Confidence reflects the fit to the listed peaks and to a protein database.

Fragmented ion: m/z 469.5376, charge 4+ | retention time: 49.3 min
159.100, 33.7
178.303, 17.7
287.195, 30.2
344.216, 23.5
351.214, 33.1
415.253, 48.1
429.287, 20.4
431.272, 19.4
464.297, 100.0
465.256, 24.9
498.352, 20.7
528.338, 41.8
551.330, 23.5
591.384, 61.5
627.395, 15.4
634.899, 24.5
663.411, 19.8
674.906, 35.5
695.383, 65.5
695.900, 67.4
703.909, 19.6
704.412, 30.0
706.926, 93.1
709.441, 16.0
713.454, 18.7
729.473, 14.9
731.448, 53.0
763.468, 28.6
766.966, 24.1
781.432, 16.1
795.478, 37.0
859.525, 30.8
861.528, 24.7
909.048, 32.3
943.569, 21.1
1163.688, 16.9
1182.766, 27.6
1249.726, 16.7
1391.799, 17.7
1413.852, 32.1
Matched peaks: 431.272 = y4, 729.473 = y7 +GKL, 159.100 = z1 +R, 287.195 = z2 +K, 344.216 = z3 +G, 415.253 = z4 +A, 528.338 = z5 +L, 713.454 = z7 +GK, 591.384 = z11++, 634.899 = z12++ +S, 663.411 = z13++ +G, 706.926 = z14++ +S, 763.468 = z15++ +L, 861.528 = z17++ +VP, 351.214 = c3 +HVP, 464.297 = c4 +L, 551.330 = c5 +S, 695.383 = c7 +GS, 1163.688 = c11, 674.906 = c13++ +GK, 731.448 = c14++ +L, 766.966 = c15++ +A, 795.478 = c16++ +G, 859.525 = c17++ +K, 1182.766 = z11+H, 1413.852 = z14+H
Interpretation: HVPLSGSQIVKGKLAGKR
Chance of being right: 99%
Mods: none
Elemental formula: C83H147N27O22
Calculated monoisotopic mass: 1874.1214 Da
Precursor mass error: -0.1 ppm
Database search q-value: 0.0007
Order not fixed by the main ion series: V2-P3, Q8-K11, G12-K13

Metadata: Organism of origin: Homo sapiens. Experimental condition: strain: U2OS; material: cells; genotype: HPF1 knockout; treatment: hydrogen peroxide; dose: 2 mM; time: 10 min; extract: whole cell lysate, mono-ADP-ribose peptide enrichment. The digest was prepared with trypsin. Instrument = Orbitrap Fusion Lumos; fragmentation = ETD.